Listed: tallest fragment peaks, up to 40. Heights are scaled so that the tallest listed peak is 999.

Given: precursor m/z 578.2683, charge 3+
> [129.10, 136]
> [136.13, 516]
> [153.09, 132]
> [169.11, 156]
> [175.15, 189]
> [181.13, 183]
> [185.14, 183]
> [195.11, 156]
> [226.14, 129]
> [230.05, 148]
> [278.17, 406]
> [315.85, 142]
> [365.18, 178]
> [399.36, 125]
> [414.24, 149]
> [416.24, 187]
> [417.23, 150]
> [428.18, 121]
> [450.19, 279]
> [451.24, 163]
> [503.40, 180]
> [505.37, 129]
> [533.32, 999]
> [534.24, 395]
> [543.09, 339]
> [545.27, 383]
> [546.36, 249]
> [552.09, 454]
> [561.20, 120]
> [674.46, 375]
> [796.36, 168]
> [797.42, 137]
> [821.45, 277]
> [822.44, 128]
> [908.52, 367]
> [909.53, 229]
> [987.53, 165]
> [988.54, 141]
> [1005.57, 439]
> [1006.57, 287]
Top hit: T(ph)PPSPAPPSFEEQLR
Match probability: 0.85
Alternative assignments: TPPS(ph)PAPPSFEEQLR (confidence 0.10)
The peaks do not settle the modification site.
Modified residues: phosphorylation on T1
Monoisotopic mass: 1731.7869 Da
Mass error: -2.2 ppm
Explained intensity: 60%
Protein match: Ankyrin repeat domain-containing protein 13D (Ankrd13d, Q6PD24)
Location: 556-570
Observed mass: 1731.783 Da
Order taken from the database: T1-A6, Q13-L14
Identified fragments (first sequence):
> [129.10, 136] unknown
> [136.13, 516] unknown
> [153.09, 132] unknown
> [169.11, 156] unknown
> [175.15, 189] y1+
> [181.13, 183] b2-H3PO4+
> [185.14, 183] unknown
> [195.11, 156] unknown
> [226.14, 129] unknown
> [230.05, 148] unknown
> [278.17, 406] b3-H3PO4+
> [315.85, 142] b7-H3PO4++
> [365.18, 178] unknown
> [399.36, 125] y3-NH3+
> [414.24, 149] unknown
> [416.24, 187] y3+
> [417.23, 150] unknown
> [428.18, 121] unknown
> [450.19, 279] unknown
> [451.24, 163] unknown
> [503.40, 180] y8++
> [505.37, 129] unknown
> [533.32, 999] b6-H3PO4+
> [534.24, 395] b6-H3PO4+ M+1
> [543.09, 339] unknown
> [545.27, 383] y4+
> [546.36, 249] unknown
> [552.09, 454] y9++
> [561.20, 120] unknown
> [674.46, 375] y5+
> [796.36, 168] unknown
> [797.42, 137] unknown
> [821.45, 277] y6+
> [822.44, 128] y6+ M+1
> [908.52, 367] y7+
> [909.53, 229] y7+ M+1
> [987.53, 165] y8-H2O+
> [988.54, 141] unknown
> [1005.57, 439] y8+
> [1006.57, 287] y8+ M+1

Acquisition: The sample was obtained from Mus musculus. The instrument was Orbitrap Fusion Lumos. Fragment tolerance: 0.5 m/z.